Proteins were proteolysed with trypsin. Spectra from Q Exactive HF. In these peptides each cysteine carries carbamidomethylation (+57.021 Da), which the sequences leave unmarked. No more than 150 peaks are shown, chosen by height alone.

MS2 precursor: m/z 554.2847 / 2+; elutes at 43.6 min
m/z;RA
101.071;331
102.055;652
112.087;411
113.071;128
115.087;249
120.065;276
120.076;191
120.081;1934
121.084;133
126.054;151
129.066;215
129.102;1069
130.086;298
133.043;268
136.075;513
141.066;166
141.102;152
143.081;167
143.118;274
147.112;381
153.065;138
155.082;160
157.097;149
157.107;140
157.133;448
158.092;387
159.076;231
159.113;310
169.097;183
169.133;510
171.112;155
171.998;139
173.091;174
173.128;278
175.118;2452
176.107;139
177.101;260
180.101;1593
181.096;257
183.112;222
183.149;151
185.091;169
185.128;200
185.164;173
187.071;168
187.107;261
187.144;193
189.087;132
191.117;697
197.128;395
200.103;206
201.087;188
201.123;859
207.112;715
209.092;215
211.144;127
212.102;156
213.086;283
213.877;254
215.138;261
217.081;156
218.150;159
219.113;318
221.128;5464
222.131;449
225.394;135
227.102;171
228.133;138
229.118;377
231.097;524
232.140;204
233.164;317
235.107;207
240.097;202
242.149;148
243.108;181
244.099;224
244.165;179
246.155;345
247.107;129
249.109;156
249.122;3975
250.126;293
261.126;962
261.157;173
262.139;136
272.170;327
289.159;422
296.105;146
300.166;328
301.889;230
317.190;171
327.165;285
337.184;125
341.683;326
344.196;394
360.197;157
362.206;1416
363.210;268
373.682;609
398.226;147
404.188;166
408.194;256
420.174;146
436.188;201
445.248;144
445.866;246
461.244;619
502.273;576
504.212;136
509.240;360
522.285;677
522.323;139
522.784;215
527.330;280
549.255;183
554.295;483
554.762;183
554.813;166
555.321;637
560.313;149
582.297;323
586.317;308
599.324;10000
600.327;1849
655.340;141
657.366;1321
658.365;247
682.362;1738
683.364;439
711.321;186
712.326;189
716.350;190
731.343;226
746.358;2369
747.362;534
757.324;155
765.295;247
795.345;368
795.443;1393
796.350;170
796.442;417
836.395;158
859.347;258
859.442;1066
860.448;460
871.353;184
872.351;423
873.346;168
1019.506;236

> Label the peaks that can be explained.
m/z 175.118: y(1)
m/z 246.155: y(2)
m/z 317.190: y(3)
m/z 445.248: y(4)
m/z 502.273: y(5)
m/z 599.324: y(6)
m/z 300.166: y(6)^2+
m/z 746.358: y(7)
m/z 373.682: y(7)^2+
m/z 859.442: y(8)
m/z 249.122: b(2)
m/z 362.206: b(3)
m/z 509.240: b(4)
m/z 157.107: y(1)-H2O
m/z 158.092: y(1)-NH3
m/z 582.297: y(6)-NH3
m/z 682.362: y(7)-CH4SO
m/z 341.683: y(7)-CH4SO^2+
m/z 795.443: y(8)-CH4SO
m/z 344.196: b(3)-H2O
m/z 221.128: a(2)
m/z 522.285: precursor-CH4SO^2+
m/z 115.087: int. AA-CO
m/z 143.081: int. AA
m/z 155.082: int. PG
m/z 200.103: int. QA
m/z 233.164: int. FI-CO
m/z 261.126: int. IM[Oxidation]
m/z 261.157: int. FI
m/z 408.194: int. FIM[Oxidation]
m/z 101.071: immonium Q
m/z 112.087: immonium R-NH3
m/z 120.081: immonium F
m/z 121.084: immonium F 13C
m/z 222.131: a(2) 13C
m/z 250.126: b(2) 13C
m/z 363.210: b(3) 13C
m/z 522.784: precursor-CH4SO^2+ 13C
m/z 600.327: y(6) 13C
m/z 683.364: y(7)-CH4SO 13C
m/z 747.362: y(7) 13C
m/z 796.442: y(8)-CH4SO 13C
m/z 860.448: y(8) 13C

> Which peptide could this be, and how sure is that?
TFIM[Oxidation]PGQAAR
Est. probability: 99%